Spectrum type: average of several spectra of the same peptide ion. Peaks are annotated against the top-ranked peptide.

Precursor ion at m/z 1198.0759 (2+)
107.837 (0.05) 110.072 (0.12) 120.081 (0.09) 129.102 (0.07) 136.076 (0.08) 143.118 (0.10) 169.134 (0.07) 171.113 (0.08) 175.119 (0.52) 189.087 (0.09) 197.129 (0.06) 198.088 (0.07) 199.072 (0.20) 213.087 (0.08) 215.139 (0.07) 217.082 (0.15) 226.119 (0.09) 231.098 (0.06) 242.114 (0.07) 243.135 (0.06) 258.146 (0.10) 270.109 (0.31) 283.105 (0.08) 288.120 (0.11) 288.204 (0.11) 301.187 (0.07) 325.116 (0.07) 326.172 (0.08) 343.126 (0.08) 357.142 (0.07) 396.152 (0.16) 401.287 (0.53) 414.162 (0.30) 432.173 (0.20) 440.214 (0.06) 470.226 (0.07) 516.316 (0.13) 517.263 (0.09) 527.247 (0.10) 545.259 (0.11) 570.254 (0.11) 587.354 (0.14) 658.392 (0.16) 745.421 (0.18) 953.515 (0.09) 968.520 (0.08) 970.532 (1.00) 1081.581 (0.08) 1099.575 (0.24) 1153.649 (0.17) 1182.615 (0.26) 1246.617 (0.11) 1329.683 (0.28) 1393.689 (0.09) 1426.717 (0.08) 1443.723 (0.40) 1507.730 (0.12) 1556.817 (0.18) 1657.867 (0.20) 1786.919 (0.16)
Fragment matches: 175.119 y1+ +R; 288.204 y2+ +I; 401.287 y3+ +L; 516.316 y4+ +D; 587.354 y5+ +A; 658.392 y6+ +A; 745.421 y7+ +S; 970.532 y9+ +PQ; 1099.575 y10+ +E; 1246.617 y11+ +M(ox); 1393.689 y12+ +F; 1507.730 y13+ +N; 217.082 b2+ +DT; 288.120 b3+ +A; 432.173 b5+ +SG; 545.259 b6+ +I; 953.515 y9-NH3+; 1081.581 y10-H2O+; 1182.615 y11-CH4SO+; 1329.683 y12-CH4SO+; 1443.723 y13-CH4SO+; 1556.817 y14-CH4SO+; 1657.867 y15-CH4SO+; 1786.919 y16-CH4SO+; 199.072 b2-H2O+; 270.109 b3-H2O+; 357.142 b4-H2O+; 414.162 b5-H2O+; 527.247 b6-H2O+; 189.087 a2+; 517.263 a6+; 143.118 int. GI-CO; 171.113 int. GI; 197.129 int. TL-H2O; 213.087 int. ET-H2O; 215.139 int. TL; 226.119 int. PQ; 231.098 int. ET; 243.135 int. IE; 258.146 int. SGI; 570.254 int. PQSAAD; 120.081 Imm-F
Possible identities:
#1 DTASGIETLNFM(ox)EPQSAADLIR [very high]
Calculated mass: 2394.1373 Da | Share of listed intensity explained: 83% | Backbone bonds with an ion: 16 of 21 | Protein match: Flagellar motor switch protein FliG (fliG, P0ABZ1) | Protein positions: 102-123 | Species: Escherichia coli

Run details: The sample was taken from Escherichia coli. The spectra were recorded with HCD fragmentation.